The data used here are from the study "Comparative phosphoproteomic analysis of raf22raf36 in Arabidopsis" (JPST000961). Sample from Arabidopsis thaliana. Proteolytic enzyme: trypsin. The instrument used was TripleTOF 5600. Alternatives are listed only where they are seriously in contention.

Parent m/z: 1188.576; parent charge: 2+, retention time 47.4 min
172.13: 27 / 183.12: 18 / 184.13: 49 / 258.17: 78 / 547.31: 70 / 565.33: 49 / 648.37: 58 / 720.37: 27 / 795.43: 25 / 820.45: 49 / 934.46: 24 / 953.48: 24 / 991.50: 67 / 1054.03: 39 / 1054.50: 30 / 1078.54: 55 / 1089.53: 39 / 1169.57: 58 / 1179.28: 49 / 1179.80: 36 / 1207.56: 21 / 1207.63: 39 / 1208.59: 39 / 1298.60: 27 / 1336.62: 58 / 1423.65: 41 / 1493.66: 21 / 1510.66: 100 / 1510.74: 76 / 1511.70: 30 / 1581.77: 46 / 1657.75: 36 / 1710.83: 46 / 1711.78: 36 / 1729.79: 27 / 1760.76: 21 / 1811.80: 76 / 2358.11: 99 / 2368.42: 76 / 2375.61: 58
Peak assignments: y5+ (547.31); b6+ (565.33); y6+ (648.37); b8+ (795.43); y8+ (820.45); b10+ (953.48); y10+ (991.50); y21++ (1054.03); y11+ (1078.54); y22++ (1089.53); b12+ (1169.57); y12+ (1207.56); b13+ (1298.60); y13+ (1336.62); y14+ (1423.65); y15-NH3+ (1493.66); y15+ (1510.66); b17+ (1657.75); b18-NH3+ (1711.78); y18+ (1811.80)
Peptide matches: {"TPAPVVTEASSEESGNTATAESIK": "firm, 98%"}
Formula: C98H162N26O42; Monoisotopic mass: 2375.1340 Da; Backbone bonds with an ion: 14 of 23; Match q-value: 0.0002; Measured neutral mass: 2375.137 Da; Order not fixed by the main ion series: T1-P2, P4-V6, T7-E8, G15-N16, A20-K24